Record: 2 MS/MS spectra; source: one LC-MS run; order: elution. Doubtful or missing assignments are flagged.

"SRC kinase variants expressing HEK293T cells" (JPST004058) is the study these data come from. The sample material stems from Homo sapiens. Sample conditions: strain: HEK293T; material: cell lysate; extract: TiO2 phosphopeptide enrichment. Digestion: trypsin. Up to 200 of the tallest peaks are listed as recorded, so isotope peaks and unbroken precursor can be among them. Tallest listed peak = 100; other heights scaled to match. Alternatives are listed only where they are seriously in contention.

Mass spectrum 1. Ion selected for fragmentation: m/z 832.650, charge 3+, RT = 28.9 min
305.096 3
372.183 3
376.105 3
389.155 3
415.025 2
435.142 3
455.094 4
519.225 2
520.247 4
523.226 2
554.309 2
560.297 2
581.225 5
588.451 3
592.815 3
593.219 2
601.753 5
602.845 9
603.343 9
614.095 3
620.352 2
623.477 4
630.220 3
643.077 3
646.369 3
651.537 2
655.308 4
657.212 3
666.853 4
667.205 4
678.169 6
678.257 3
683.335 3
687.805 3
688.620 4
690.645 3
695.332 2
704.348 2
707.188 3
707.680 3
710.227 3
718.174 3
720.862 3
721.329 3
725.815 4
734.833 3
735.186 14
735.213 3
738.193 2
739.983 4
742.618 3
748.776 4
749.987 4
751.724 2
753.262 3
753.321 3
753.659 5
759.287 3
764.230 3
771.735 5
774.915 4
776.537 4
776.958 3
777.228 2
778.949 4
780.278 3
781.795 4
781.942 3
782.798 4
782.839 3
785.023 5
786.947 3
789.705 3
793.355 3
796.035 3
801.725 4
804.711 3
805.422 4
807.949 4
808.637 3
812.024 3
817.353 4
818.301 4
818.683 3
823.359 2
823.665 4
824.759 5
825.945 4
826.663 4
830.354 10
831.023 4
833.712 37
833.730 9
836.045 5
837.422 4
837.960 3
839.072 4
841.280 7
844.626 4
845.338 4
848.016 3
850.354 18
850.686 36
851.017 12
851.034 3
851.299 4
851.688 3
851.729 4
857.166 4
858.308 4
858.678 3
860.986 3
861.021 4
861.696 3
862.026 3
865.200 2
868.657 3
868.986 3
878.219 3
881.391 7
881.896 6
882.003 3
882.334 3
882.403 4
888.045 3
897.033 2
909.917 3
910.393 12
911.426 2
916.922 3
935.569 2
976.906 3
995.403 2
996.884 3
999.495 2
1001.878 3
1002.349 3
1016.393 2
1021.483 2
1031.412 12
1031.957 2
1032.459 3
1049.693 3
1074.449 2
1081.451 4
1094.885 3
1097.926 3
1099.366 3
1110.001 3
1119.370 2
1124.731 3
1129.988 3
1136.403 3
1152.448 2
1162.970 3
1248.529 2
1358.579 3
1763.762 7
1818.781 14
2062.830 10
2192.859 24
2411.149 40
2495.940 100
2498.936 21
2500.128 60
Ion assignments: 2495.940 (precursor); 2192.859 (y19); 1818.781 (y17); 735.186 (b6); 1031.412 (y18^2); 841.280 (b14^2); 881.391 (y16^2); 678.169 (b5); 881.896 (y16^2 M+1); 826.663 (precursor-H2O^3); 882.403 (y16^2 M+2); 435.142 (b4)
Top hit: DGMMY[Phospho]GPPVGTY[Phospho]HDPSAQEAGR
Assignment confidence: 0.55
Next best: n/a
Neutral mass: 2494.928 Da

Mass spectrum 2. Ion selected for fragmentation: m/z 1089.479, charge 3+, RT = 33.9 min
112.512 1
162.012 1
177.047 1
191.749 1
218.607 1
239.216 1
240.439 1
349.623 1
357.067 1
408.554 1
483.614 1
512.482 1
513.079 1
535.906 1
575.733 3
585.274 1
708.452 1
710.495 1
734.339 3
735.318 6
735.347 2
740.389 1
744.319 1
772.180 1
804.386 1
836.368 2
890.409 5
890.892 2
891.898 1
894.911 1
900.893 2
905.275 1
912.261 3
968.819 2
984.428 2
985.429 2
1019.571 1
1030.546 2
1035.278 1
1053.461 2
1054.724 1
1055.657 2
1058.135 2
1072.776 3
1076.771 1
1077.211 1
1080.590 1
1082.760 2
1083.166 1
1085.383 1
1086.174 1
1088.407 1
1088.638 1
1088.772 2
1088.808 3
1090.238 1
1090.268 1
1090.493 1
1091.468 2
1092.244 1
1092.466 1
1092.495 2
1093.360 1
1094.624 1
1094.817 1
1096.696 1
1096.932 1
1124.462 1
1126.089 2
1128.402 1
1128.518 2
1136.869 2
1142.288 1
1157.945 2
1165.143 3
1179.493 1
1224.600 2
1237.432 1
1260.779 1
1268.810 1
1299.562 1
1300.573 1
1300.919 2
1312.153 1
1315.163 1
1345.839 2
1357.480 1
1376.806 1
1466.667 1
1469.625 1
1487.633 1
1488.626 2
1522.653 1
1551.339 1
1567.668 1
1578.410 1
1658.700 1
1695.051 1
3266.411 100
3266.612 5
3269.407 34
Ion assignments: -
Top hit: unknown
Neutral mass: 3265.415 Da